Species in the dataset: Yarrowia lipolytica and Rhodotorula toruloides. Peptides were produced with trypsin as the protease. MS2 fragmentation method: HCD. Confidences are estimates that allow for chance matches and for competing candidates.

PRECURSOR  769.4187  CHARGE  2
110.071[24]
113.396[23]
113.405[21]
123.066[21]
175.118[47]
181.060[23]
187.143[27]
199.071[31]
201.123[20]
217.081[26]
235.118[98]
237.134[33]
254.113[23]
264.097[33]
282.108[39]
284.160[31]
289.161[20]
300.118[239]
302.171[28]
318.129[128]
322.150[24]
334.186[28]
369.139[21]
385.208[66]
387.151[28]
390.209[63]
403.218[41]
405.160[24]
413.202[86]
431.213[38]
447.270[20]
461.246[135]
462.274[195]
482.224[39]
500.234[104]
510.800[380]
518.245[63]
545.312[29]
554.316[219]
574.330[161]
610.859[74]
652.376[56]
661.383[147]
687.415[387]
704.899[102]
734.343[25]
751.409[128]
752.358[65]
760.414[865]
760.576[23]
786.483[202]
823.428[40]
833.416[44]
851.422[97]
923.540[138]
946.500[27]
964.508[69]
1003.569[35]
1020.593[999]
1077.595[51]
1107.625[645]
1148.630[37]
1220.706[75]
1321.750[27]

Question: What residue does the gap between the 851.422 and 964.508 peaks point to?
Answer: The step is 113.086; leucine or isoleucine (L/I) has residue mass 113.084 and matches it.

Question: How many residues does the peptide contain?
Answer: Number of residues: 14.

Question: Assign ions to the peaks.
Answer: 1020.593 = y9; 760.414 = precursor-H2O²⁺; 1107.625 = y10; 687.415 = y6; 510.800 = y9²⁺; 300.118 = b3-H2O; 554.316 = y10²⁺; 786.483 = y7; 462.274 = y8²⁺; 574.330 = y5; 661.383 = y12²⁺; 923.540 = y8; 461.246 = y4; 318.129 = b3; 500.234 = b5-H2O; 704.899 = y13²⁺; 235.118 = internal-PH; 851.422 = b8; 413.202 = b4-H2O; 1220.706 = y11; 610.859 = y11²⁺; 964.508 = b9; 752.358 = b7; 518.245 = b5; 390.209 = y3; 652.376 = y12-H2O²⁺; 1077.595 = b10; 175.118 = y1; 833.416 = b8-H2O; 403.218 = a4; 823.428 = a8; 431.213 = b4; 1148.630 = b11; 1003.569 = y9-NH3; 237.134 = internal-HV; 199.071 = b2-H2O; 284.160 = internal-STI-H2O; 545.312 = y10-H2O²⁺; 302.171 = internal-STI; 334.186 = internal-PHV; 946.500 = b9-H2O; 1321.750 = y12; 217.081 = b2; 734.343 = b7-H2O; 322.150 = internal-SPH; 110.071 = imm(H); 201.123 = internal-IS; 289.161 = y2; 447.270 = internal-PHVI

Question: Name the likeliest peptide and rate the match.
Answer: ESTISPHVILATNR (99%)

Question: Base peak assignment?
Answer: m/z 1020.593 = y9; the last 9 residues (PHVILATNR), charge 1+.